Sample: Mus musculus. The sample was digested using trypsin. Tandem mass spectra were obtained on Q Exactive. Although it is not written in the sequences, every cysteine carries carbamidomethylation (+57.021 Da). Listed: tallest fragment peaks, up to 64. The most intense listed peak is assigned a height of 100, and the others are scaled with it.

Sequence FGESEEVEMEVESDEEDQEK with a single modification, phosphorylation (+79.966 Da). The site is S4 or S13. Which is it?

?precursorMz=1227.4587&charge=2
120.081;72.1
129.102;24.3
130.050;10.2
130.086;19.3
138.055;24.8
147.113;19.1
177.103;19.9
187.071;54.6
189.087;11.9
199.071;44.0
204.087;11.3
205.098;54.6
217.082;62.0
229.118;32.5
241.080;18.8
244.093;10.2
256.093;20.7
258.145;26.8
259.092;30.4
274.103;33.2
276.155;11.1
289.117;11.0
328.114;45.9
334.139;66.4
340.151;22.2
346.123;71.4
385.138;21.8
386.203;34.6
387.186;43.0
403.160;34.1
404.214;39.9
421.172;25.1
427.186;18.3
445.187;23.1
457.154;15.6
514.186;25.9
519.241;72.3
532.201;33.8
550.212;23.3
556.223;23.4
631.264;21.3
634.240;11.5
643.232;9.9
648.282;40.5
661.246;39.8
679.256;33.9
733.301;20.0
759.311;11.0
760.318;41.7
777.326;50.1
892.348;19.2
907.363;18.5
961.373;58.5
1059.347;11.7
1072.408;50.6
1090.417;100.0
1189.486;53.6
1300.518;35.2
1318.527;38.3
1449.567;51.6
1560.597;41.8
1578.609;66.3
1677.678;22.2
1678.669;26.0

With the modification on S13 there is a fit to b4+ at 421.172, b5+ at 550.212 and b6+ at 679.256; with it on S4 there is not. The modification sits at S13, so the peptide is FGESEEVEMEVES[Phospho]DEEDQEK.

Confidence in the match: 99%
Assignments: 147.113 (y1+); 276.155 (y2+); 404.214 (y3+); 519.241 (y4+); 648.282 (y5+); 777.326 (y6+); 892.348 (y7+); 1059.347 (y8+); 205.098 (b2+); 334.139 (b3+); 421.172 (b4+); 550.212 (b5+); 679.256 (b6+); 907.363 (b8+); 129.102 (y1-H2O+); 130.086 (y1-NH3+); 258.145 (y2-H2O+); 386.203 (y3-H2O+); 387.186 (y3-NH3+); 631.264 (y5-NH3+); 759.311 (y6-H2O+); 961.373 (y8-H3PO4+); 1090.417 (y9-H3PO4+); 1189.486 (y10-H3PO4+); 1318.527 (y11-H3PO4+); 1449.567 (y12-H3PO4+); 1578.609 (y13-H3PO4+); 1677.678 (y14-H3PO4+); 403.160 (b4-H2O+); 532.201 (b5-H2O+); 661.246 (b6-H2O+); 760.318 (b7-H2O+); 177.103 (a2+); 187.071 (GE internal); 189.087 (ES-CO internal); 199.071 (ES-H2O internal); 217.082 (ES internal); 229.118 (EV internal); 241.080 (EE-H2O internal); 244.093 (DQ internal); 256.093 (GES-H2O internal); 259.092 (EE internal); 274.103 (GES internal); 328.114 (ESE-H2O internal); 346.123 (ESE internal); 120.081 (imm F); 1678.669 (y14-H3PO4+ iso1)